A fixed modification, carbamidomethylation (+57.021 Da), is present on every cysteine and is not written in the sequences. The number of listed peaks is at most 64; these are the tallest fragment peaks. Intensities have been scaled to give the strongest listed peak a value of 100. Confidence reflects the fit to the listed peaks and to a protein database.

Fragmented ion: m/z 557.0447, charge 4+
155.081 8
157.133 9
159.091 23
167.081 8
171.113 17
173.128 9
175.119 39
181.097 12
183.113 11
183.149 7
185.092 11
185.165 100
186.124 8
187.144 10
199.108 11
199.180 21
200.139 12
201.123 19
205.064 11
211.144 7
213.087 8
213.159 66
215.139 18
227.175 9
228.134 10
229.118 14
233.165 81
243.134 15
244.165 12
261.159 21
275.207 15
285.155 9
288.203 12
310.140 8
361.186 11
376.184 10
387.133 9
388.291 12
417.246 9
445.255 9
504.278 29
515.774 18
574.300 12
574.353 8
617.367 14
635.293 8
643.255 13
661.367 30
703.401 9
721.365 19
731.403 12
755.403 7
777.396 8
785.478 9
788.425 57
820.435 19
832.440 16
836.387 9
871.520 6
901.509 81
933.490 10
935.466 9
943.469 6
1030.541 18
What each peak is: 275.207 [y2 +KK]; 388.291 [y3 +I]; 574.353 [y5 +AD]; 703.401 [y6 +E]; 832.440 [y7 +E]; 933.490 [y8 +T]; 1030.541 [y9 +P]; 515.774 [y9++]; 261.159 [b2 +FL]; 376.184 [b3 +D]; 820.435 [b7]; 233.165 [a2]; 310.140 [int. DPP]; 445.255 [int. PPLH]; 574.300 [int. PPLHE]; 643.255 [int. PTEEAD]; 721.365 [int. PPLHEF]
Rank 1: FLDPPLHEFVPTEEADIKK
Certainty: 99%
PTMs: none | Formula: C104H157N23O31 | Precursor error: +3.6 ppm | Intensity explained: 26% | Backbone bonds with an ion: 10 of 18 | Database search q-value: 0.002 | Precursor neutral mass: 2224.150 Da

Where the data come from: The digest was prepared with trypsin. Instrument: Q Exactive (fragmentation by HCD).